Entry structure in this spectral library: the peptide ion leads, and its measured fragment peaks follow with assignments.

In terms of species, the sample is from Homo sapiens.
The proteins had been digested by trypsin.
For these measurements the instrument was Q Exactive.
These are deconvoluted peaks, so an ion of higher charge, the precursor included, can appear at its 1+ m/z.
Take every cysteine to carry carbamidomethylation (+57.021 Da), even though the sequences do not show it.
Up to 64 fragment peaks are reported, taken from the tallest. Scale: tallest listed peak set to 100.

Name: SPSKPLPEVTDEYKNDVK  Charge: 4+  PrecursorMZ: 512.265
183.113  6%;
183.149  22%;
185.092  16% <b2>;
191.118  25%;
198.123  7%;
199.108  25%;
201.123  23%;
207.112  14%;
211.144  12%;
212.102  4%;
216.133  10%;
217.081  10%;
218.150  4%;
219.113  32%;
226.118  6%;
227.102  38%;
228.134  6%;
229.117  6%;
230.077  7%;
233.094  9%;
240.134  6% <b5-18^2>;
244.129  4% <a3>;
244.165  6%;
245.076  4%;
246.181  40% <y2>;
249.160  21%;
253.093  14%;
276.170  10%;
277.154  10%;
292.165  7%;
294.181  100%;
313.187  8%;
324.128  11%;
326.170  12%;
346.124  7%;
358.171  4%;
398.276  12%;
423.201  3%;
441.250  10%;
459.269  18%;
475.252  13% <y4>;
477.259  6%;
495.327  18%;
508.298  6%;
522.262  3%;
532.264  6%;
572.352  20%;
576.300  8% <b11^2>;
603.343  12% <y5>;
610.353  7% <b6>;
630.356  9%;
638.317  5%;
687.380  26%;
739.364  12%;
766.407  8% <y6>;
790.386  8%;
852.436  5%;
866.354  8%;
895.449  8% <y7>;
913.520  11%;
965.420  6%;
1010.469  6% <y8>;
1111.517  12% <y9>;
1210.592  9% <y10>
Posterior probability: 0.99

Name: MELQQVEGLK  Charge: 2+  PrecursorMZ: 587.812
185.165  6%;
187.071  5%;
188.074  46%;
195.112  5%;
197.128  14%;
201.123  14%;
211.108  5%;
212.103  6%;
213.159  5%;
215.139  28%;
222.123  8%;
225.123  15%;
226.119  7%;
228.134  6%;
233.095  100% <a2>;
239.150  9%;
240.097  20%;
240.134  15%;
241.081  7%;
242.150  24%;
243.134  37%;
244.093  8%;
248.161  29%;
258.108  17%;
260.196  31% <y2>;
261.090  77% <b2>;
269.124  16%;
304.161  25%;
311.171  9%;
314.170  16%;
317.218  38% <y3>;
331.232  7%;
339.165  14%;
353.182  15% <int. ELQ-18>;
370.208  15% <int. LQQ>;
371.191  9% <int. ELQ>;
401.178  35%;
428.251  17% <y4-18>;
432.280  9%;
446.258  33% <y4>;
545.331  33% <y5>;
564.281  5%;
640.304  9%;
642.308  5%;
656.364  27% <y6-17>;
658.319  12%;
673.395  29% <y6>;
744.401  8%;
771.391  12%;
783.419  8%;
784.426  27% <y7-17>;
801.444  26% <y7>;
812.450  6%;
814.448  6%;
842.435  7%;
843.442  33%;
885.475  31%;
887.487  11%;
913.473  26%;
914.504  71%;
998.558  29%;
1028.575  8%;
1043.580  10% <y9>;
1045.591  6%
Posterior probability: 0.99

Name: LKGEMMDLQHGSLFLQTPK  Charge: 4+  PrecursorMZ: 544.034
183.113  9%;
183.149  33%;
185.129  12%;
185.165  19%;
186.124  12%;
187.071  10%;
195.088  8%;
197.128  21%;
199.108  8%;
199.181  10%;
201.123  88%;
202.082  9%;
204.134  26%;
211.144  9%;
212.103  15%;
213.159  10%;
215.139  12%;
217.134  22%;
226.155  21% <y2-18>;
228.134  10% <y4-18^2>;
229.118  31%;
233.165  17%;
240.134  9%;
242.150  21%;
242.185  18% <b2>;
243.133  10%;
244.165  100% <y2>;
245.128  21%;
249.160  11%;
260.197  15%;
261.159  13%;
298.213  12%;
301.187  11%;
315.166  24% <int. KGE>;
345.213  30% <y3>;
424.219  13%;
437.250  12%;
438.234  20%;
441.250  30%;
455.261  11% <y4-18>;
456.247  18% <y4-17>;
459.227  18%;
473.270  27% <y4>;
534.251  30%;
556.278  66%;
559.289  10% <b5>;
568.347  9% <y5-18>;
586.357  58% <y5>;
613.365  13%;
631.269  19%;
648.294  62%;
655.350  24%;
655.804  8% <b12-17^2>;
733.422  14% <y6>;
747.363  15%;
768.427  9%;
783.399  33%;
788.405  9%;
805.354  8% <b7>;
844.506  9%;
858.441  17%;
1068.428  11%;
1086.434  11%;
1327.620  13% <b12>
Posterior probability: 0.99

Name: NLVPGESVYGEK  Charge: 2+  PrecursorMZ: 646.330
183.113  11%;
200.139  100% <a2>;
211.107  2% <b2-17>;
222.159  3%;
228.134  52% <b2>;
256.129  3%;
268.165  17%;
274.103  1% <int. GES>;
284.124  22% <int. PGE>;
309.191  7% <b3-18>;
310.174  9% <b3-17>;
323.172  2%;
327.202  31% <b3>;
333.177  10% <y3>;
350.135  2% <int. YGE>;
353.146  10%;
355.162  3%;
371.155  15% <int. PGES>;
424.221  4%;
442.229  8%;
452.215  7%;
470.225  8% <int. PGESV>;
478.232  1% <y4-18>;
496.239  32% <y4>;
588.280  1%;
595.309  5% <y5>;
605.293  7%;
615.278  2%;
633.282  2%;
682.347  8% <y6>;
791.358  1%;
811.367  1%;
819.354  4%;
837.364  1%;
868.403  15% <y8>;
947.451  5% <y9-18>;
965.458  87% <y9>;
1064.525  3% <y10>
Posterior probability: 0.99